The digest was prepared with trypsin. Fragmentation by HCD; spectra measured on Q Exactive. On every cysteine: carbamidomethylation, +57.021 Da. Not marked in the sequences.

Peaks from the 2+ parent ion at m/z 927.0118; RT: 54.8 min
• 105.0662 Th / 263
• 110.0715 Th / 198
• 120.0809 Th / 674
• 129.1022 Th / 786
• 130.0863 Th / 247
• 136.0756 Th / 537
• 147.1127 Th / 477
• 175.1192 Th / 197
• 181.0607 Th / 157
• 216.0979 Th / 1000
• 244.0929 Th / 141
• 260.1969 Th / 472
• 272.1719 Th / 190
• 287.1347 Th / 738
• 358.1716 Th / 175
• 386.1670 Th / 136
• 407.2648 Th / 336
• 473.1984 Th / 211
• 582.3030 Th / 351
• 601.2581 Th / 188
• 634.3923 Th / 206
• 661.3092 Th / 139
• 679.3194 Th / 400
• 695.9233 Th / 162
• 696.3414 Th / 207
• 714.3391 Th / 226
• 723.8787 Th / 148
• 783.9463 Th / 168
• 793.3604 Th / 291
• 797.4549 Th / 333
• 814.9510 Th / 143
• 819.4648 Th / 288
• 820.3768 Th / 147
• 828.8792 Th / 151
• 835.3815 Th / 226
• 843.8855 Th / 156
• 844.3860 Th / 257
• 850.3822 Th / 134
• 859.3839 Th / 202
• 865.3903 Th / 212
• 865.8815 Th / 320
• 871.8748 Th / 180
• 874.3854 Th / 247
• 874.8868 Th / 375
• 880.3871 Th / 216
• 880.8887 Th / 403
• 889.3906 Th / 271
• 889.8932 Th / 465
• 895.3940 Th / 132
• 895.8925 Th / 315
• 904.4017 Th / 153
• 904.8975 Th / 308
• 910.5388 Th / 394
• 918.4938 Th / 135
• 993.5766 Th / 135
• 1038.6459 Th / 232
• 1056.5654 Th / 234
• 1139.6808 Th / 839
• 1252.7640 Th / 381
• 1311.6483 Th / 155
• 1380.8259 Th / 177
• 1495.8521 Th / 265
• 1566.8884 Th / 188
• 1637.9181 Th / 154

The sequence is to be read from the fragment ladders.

Precursor: m/z 927.0118; charge: 2+; neutral mass: 1852.009 Da.

y series read C-terminus first; origin at water plus a proton (19.018):
y1 147.1127: +128.0949 = K
y2 260.1969: +113.0842 = L/I
y3 407.2648: +147.0679 = F
y5 634.3923: +227.1275 = possibly A + R, or L/I + N, or Q + V
y6 797.4549: +163.0626 = Y
y7 910.5388: +113.0839 = L/I
y9 1139.6808: +229.1420 = possibly K + T
y10 1252.7640: +113.0832 = L/I
y11 1380.8259: +128.0619 = Q
y12 1495.8521: +115.0262 = D
y13 1566.8884: +71.0363 = A
y14 1637.9181: +71.0297 = A
From the last y ion up to MH+: 215.10 = possibly N + T, or Q + S

Reading from the N-terminal end, the b series starts at a proton (1.007):
b2 216.0979: +215.0906 = possibly N + T, or Q + S
b3 287.1347: +71.0368 = A
b4 358.1716: +71.0369 = A
b5 473.1984: +115.0268 = D
b6 601.2581: +128.0597 = Q
b7 714.3391: +113.0810 = L/I
b? 1056.5654: +342.2263 = a gap, not read here

The steps fix [215.0906 Da]AADQL[229.1420 Da]LY[227.1275 Da]FLK, where a mass stands for residues that they leave open. Leu and Ile weigh the same, so both are written L.

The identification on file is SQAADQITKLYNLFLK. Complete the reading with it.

SQ accounts for the 215.0906 gap (calc. 215.091).
TK accounts for the 229.1420 gap (calc. 229.143).
NL accounts for the 227.1275 gap (calc. 227.127).
The whole peptide comes to 1852.009 Da, against 1852.009 measured.

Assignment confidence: high, 99%
Peak annotations:
- F immonium, 120.0809
- y1-H2O, 129.1022
- y1-NH3, 130.0863
- Y immonium, 136.0756
- y1, 147.1127
- b2, 216.0979
- int DQ, 244.0929
- y2, 260.1969
- b3, 287.1347
- b4, 358.1716
- int QAAD, 386.1670
- y3, 407.2648
- b5, 473.1984
- b6, 601.2581
- y5, 634.3923
- b7, 714.3391
- b13++, 723.8787
- y13++, 783.9463
- y6, 797.4549
- y14++, 819.4648
- y7, 910.5388
- precursor-NH3++, 918.4938
- b10, 1056.5654
- y9, 1139.6808
- y10, 1252.7640
- y11, 1380.8259
- y12, 1495.8521
- y13, 1566.8884
- y14, 1637.9181